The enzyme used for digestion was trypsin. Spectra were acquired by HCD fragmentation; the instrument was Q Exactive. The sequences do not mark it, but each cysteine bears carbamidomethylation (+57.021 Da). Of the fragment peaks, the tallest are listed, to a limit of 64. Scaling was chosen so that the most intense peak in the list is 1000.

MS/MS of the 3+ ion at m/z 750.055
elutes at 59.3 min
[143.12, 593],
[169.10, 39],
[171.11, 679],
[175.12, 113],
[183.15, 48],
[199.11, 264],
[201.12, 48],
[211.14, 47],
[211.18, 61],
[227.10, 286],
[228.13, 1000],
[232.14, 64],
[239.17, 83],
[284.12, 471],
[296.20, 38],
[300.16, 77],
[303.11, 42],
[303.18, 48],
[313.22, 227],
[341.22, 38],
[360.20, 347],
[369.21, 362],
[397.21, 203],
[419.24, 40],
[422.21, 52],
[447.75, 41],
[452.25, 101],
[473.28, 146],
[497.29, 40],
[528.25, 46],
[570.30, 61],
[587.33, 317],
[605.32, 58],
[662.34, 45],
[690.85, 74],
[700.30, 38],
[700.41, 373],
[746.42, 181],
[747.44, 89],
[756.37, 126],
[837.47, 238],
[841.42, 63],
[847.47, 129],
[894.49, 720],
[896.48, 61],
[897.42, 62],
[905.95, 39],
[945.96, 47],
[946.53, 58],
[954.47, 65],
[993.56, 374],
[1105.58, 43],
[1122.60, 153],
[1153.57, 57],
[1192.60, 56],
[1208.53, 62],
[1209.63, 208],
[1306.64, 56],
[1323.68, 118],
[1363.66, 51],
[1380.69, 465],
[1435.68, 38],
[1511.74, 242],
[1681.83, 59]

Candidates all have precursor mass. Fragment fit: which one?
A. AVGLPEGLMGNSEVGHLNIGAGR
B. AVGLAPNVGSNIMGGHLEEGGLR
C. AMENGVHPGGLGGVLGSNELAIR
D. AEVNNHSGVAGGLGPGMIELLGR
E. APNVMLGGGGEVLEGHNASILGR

Pick A, AVGLPEGLMGNSEVGHLNIGAGR.

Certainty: 0.99
Fragment annotation:
228.13: b3
894.49: y9
171.11: b2
143.12: a2
284.12: int(PEG)
1380.69: y14
993.56: y10
700.41: y7
360.20: y4
587.33: y6
227.10: int(PE)
199.11: int(PE-CO)
1511.74: y15
837.47: y8
313.22: a4
1209.63: y12
397.21: int(GLPE)
1122.60: y11
473.28: y5
756.37: y15^2+
1323.68: y13
175.12: y1
300.16: int(EGL)
690.85: y14^2+
954.47: y19^2+
232.14: y2
841.42: y17^2+
570.30: y6-NH3
1681.83: y17
605.32: y12^2+
1192.60: y12-NH3
1306.64: y13-NH3
422.21: int(GHLN)
1363.66: y14-NH3
183.15: int(LP-CO)
303.18: y3
945.96: y19-NH3^2+
211.14: int(LP)
528.25: int(PEGLM)
662.34: y13^2+
1105.58: y11-NH3
303.11: int(MGN)
447.75: y9^2+
419.24: y8^2+
497.29: y10^2+
905.95: y18^2+
341.22: b4